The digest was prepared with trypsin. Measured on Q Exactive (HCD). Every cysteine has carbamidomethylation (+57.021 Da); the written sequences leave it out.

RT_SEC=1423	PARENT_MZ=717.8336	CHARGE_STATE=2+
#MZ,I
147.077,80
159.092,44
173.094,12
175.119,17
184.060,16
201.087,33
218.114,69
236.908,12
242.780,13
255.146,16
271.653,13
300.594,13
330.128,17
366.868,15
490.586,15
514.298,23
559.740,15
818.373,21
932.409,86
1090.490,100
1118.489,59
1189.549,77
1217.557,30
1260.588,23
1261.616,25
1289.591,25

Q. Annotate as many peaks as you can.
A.
147.077 y1
218.114 y2
932.409 b9
1118.489 b10
1217.557 b11
201.087 y2-NH3
1090.490 a10
173.094 internal TA
159.092 Imm-W

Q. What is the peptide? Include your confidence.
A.
1. ASSTAERDNWVAQ, firm, 99%

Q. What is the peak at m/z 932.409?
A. m/z 932.409 is assigned as b9, that is, the first 9 residues (ASSTAERDN), charge 1+.